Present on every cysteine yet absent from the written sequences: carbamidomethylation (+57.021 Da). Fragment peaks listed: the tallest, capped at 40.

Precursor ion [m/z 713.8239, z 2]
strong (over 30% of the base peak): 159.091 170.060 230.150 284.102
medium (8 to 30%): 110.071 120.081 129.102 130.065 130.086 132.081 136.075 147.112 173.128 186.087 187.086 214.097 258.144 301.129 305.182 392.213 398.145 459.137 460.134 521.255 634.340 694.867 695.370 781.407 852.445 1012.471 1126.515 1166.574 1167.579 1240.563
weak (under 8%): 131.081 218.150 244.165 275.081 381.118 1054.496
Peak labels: 120.08 -> Imm-F, 129.10 -> y1-H2O, 130.09 -> y1-NH3, 147.11 -> y1, 159.09 -> Imm-W, 218.15 -> y2, 275.08 -> int NC, 284.10 -> b2-NH3, 301.13 -> b2, 305.18 -> y3, 392.21 -> y4, 398.15 -> b3-NH3, 521.26 -> y5, 634.34 -> y6, 781.41 -> y7, 852.45 -> y8, 1012.47 -> y9, 1126.52 -> y10, 1240.56 -> y11
Potential peptides:
  WNNCAFLESSAK - 99%
Molecular formula: C62H91N17O20S | Matched intensity: 59% | Backbone bonds with an ion: 11 of 11 | Precursor neutral mass: 1425.633 Da | Residues whose order the peaks leave open: none

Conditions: The sample originates from Homo sapiens. Fragmentation = HCD.